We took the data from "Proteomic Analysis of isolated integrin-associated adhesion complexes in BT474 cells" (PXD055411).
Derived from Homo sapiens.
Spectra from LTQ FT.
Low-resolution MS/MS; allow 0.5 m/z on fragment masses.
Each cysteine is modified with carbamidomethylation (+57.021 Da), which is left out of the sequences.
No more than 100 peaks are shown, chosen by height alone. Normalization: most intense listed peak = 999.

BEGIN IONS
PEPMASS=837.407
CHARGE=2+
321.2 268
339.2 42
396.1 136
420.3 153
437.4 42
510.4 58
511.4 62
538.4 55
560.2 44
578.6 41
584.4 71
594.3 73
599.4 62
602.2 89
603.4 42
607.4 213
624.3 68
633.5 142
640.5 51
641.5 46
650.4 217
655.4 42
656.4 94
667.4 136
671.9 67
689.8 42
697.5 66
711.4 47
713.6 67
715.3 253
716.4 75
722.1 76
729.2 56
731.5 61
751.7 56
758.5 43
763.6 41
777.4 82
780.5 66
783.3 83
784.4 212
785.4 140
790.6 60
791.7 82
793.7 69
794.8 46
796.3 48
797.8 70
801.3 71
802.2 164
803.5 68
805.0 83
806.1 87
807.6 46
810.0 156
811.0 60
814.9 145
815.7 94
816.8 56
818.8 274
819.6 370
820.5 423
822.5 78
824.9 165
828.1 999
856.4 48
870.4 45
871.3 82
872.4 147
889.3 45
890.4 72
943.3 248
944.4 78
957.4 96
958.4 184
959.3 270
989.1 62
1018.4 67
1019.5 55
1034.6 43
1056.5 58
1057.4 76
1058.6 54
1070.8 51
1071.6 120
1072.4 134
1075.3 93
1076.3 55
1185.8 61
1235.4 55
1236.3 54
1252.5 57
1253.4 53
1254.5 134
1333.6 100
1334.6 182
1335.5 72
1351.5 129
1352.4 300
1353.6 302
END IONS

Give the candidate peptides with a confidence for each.
GGCITLISSEGYVSSK[Oxidation] - 99%

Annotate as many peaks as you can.
y8 at 872.4, y9 at 959.3, y10 at 1072.4, b6 at 602.2, b7 at 715.3, b8 at 802.2, b9 at 889.3, b10 at 1018.4, b8-H2O at 784.4, b9-H2O at 871.3, b11-H2O at 1057.4, p-H2O++ at 828.1, b6 isotope at 603.4, b7 isotope at 716.4, b10 isotope at 1019.5, b11-H2O isotope at 1058.6

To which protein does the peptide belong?
Polymeric immunoglobulin receptor (PIGR, P01833), residues 62 to 77.

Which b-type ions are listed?
b6, b7, b8, b9 and b10.

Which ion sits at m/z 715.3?
The ion at m/z 715.3 is b7, corresponding to the first 7 residues (GGCITLI), charge 1+.